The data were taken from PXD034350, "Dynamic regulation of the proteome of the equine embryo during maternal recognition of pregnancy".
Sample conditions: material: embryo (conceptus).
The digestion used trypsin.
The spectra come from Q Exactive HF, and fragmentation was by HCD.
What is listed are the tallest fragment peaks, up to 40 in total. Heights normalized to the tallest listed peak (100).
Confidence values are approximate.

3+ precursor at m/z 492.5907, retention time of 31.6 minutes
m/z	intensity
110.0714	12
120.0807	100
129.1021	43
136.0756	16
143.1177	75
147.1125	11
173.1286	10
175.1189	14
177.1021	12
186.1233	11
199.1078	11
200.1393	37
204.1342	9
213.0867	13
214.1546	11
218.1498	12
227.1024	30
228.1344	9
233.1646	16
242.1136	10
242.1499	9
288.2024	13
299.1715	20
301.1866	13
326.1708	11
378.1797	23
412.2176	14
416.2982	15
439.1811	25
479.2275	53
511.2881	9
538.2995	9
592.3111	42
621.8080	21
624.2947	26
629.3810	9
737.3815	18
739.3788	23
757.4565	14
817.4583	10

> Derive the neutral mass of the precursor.
A neutral mass of 1474.750 Da follows from (m/z − 1.00728) × 3.

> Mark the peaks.
120.0807 (Imm-F), 479.2275 (y4), 129.1021 (y1-H2O), 592.3111 (y5), 200.1393 (y2-H2O), 624.2947 (b6), 439.1811 (internal-PEPD), 378.1797 (y3), 739.3788 (y6), 737.3815 (b7), 412.2176 (b4), 218.1498 (y2), 326.1708 (internal-PDI), 147.1125 (y1), 186.1233 (b2)

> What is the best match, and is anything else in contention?
* GKPEPDIFLTC(+57.02)AK 99%

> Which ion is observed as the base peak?
That peak, m/z 120.0807, is Imm-F: the immonium ion of phenylalanine.

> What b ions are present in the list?
b2, b4, b6 and b7.